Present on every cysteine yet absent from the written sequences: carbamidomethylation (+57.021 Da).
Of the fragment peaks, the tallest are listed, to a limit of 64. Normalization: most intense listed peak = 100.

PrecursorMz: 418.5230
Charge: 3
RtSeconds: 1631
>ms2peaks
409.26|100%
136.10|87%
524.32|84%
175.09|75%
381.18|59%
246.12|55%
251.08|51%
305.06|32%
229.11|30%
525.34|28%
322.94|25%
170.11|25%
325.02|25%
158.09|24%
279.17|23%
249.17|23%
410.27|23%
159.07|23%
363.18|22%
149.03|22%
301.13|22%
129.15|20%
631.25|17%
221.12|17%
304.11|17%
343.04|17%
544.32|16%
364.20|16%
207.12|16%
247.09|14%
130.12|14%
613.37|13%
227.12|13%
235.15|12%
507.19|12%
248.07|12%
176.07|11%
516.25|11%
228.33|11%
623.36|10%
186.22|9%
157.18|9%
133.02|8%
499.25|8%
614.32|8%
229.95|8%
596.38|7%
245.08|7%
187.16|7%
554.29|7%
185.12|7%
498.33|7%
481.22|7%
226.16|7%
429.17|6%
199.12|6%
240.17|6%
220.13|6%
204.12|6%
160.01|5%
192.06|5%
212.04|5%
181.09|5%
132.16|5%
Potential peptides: {"DQHYSVDYAR": "99%"}
Elemental formula: C54H76N16O19
Calculated mass: 1252.5473 Da
Mass error: -0.1 ppm
Share of listed intensity explained: 52%
Protein's organism: Fusarium oxysporum
Observed mass: 1252.547 Da
Fragment annotation:
m/z 175.09: y1
m/z 246.12: y2
m/z 409.26: y3
m/z 524.32: y4
m/z 623.36: y5
m/z 381.18: b3
m/z 544.32: b4
m/z 631.25: b5
m/z 158.09: y1-NH3
m/z 229.11: y2-NH3
m/z 507.19: y4-NH3
m/z 226.16: b2-H2O
m/z 227.12: b2-NH3
m/z 363.18: b3-H2O
m/z 516.25: a4
m/z 136.10: immonium Y
m/z 410.27: y3 13C
m/z 525.34: y4 13C

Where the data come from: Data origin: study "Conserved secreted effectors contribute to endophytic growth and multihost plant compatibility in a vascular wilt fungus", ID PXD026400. Sample from Fusarium oxysporum f. sp. lycopersici 4287. The study looks for fungal effectors (Early Root Compatibility effectors) that Fusarium oxysporum secretes during early growth on host and non-host plant roots. Secreted proteins were profiled by LC-MS/MS from apoplastic fluid of infected tomato roots or from fungal culture filtrate. Only one run, likely a culture filtrate sample, is included here. Experimental condition: strain: 4287; extract: secreted proteins, 3 kDa cutoff concentrate, in-gel trypsin digest. Protein digestion was performed with trypsin. Instrument | LTQ Orbitrap Elite. Fragment masses are of low resolution, good to about 0.5 m/z.